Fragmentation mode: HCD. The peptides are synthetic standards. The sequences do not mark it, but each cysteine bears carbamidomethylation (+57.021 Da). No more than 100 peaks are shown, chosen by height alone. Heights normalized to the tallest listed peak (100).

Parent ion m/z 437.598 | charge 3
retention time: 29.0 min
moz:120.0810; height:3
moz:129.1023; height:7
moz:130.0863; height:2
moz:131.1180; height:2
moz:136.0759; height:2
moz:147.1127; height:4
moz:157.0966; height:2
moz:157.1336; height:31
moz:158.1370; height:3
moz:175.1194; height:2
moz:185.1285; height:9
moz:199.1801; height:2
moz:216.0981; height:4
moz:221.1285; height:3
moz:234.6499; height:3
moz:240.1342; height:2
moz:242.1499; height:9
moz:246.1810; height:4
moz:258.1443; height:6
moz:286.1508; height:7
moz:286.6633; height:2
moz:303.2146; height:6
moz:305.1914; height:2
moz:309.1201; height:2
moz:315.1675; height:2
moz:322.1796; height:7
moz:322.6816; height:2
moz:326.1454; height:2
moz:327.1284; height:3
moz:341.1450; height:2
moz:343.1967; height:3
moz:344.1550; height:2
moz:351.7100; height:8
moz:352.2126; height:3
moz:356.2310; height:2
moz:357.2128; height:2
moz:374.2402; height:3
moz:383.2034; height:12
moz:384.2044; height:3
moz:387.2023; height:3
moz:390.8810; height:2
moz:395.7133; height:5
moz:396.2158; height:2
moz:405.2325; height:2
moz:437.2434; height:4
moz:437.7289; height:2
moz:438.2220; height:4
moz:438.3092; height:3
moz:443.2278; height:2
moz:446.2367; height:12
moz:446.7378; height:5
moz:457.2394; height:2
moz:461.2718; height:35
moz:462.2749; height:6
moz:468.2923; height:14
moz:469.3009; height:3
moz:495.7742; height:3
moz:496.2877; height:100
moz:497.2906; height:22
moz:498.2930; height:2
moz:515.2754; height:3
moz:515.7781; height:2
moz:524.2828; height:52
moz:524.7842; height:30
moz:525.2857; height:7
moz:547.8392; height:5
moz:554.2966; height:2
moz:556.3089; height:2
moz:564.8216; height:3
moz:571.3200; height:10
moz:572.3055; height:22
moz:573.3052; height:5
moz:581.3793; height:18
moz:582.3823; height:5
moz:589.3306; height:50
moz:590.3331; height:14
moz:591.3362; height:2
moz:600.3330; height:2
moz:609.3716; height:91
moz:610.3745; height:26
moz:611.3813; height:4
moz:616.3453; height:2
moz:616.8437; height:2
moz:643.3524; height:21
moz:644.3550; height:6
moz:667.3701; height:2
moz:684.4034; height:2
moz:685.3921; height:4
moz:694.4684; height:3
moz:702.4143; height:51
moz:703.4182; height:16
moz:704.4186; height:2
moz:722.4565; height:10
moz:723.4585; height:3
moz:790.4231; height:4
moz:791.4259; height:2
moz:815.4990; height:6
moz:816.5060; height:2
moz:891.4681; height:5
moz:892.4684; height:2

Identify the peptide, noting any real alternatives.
{"REPLILQSQVK": "99%"}

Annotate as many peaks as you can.
147.11 -> y1; 246.18 -> y2; 374.24 -> y3; 461.27 -> y4; 589.33 -> y5; 702.41 -> y6; 351.71 -> y6^2; 815.50 -> y7; 286.15 -> b2; 383.20 -> b3; 496.29 -> b4; 609.37 -> b5; 305.19 -> b5^2; 722.46 -> b6; 129.10 -> y1-H2O; 130.09 -> y1-NH3; 356.23 -> y3-H2O; 357.21 -> y3-NH3; 571.32 -> y5-H2O; 572.31 -> y5-NH3; 684.40 -> y6-H2O; 685.39 -> y6-NH3; 343.20 -> y6-NH3^2; 240.13 -> b4-NH3^2; 468.29 -> a4; 581.38 -> a5; 216.10 -> internal-QS; 242.15 -> internal-LQ; 315.17 -> internal-SQV; 326.15 -> internal-QSQ-H2O; 344.16 -> internal-QSQ; 443.23 -> internal-QSQV; 457.24 -> internal-LQSQ; 352.21 -> y6^2+i; 384.20 -> b3+i; 462.27 -> y4+i; 497.29 -> b4+i; 498.29 -> b4+2i; 573.31 -> y5-NH3+i; 582.38 -> a5+i; 590.33 -> y5+i; 591.34 -> y5+2i; 610.37 -> b5+i; 611.38 -> b5+2i; 703.42 -> y6+i; 704.42 -> y6+2i; 723.46 -> b6+i; 816.51 -> y7+i

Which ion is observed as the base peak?
Identity of m/z 496.2877: b4 - the first 4 residues (REPL), charge 1+.

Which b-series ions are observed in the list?
b2, b3, b4, b5 and b6.

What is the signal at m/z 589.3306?
m/z 589.3306: y5, the last 5 residues (QSQVK), charge 1+.

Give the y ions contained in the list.
y1, y2, y3, y4, y5, y6 and y7.